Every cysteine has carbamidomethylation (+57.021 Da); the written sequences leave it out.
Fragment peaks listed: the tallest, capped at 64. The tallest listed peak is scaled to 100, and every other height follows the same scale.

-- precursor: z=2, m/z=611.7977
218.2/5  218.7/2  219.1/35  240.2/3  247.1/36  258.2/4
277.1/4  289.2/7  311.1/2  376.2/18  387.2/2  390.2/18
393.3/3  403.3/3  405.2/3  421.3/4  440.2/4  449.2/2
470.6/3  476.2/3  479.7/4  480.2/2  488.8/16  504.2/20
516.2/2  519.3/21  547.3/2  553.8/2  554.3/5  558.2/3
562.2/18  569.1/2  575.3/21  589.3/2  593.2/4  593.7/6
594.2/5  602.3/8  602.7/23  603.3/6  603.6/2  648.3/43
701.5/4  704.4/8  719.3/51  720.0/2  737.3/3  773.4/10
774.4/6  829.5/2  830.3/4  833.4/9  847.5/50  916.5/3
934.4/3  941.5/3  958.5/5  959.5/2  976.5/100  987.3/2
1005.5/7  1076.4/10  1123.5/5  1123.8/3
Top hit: VFEQAEETAAK
Posterior probability: 0.99
Modified residues: none; Intensity explained: 81%; Measured neutral mass: 1221.581 Da
What each peak is:
218.2	y2
219.1	a2
247.1	b2
289.2	y3
376.2	b3
390.2	y4
476.2	a4
488.8	y9(2+)
504.2	b4
519.3	y5
547.3	a5
558.2	b5-NH3
562.2	y10(2+)
575.3	b5
602.7	p-H2O(2+)
648.3	y6
704.4	b6
719.3	y7
830.3	y8-NH3
833.4	b7
847.5	y8
934.4	b8
958.5	y9-H2O
976.5	y9
1005.5	b9
1076.4	b10
1123.5	y10

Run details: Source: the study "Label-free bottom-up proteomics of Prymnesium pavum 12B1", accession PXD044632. This sample is of Prymnesium parvum origin. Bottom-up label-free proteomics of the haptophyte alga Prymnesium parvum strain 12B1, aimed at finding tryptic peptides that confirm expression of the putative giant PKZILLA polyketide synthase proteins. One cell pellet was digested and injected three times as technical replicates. Experimental condition: strain: 12B1; material: lyophilized cell pellet; extract: tryptic peptides (urea/SDS lysate). Cleaved with trypsin. MS2 spectra: CID, acquired on Orbitrap Fusion. Fragment masses are of low resolution, good to about 0.5 m/z.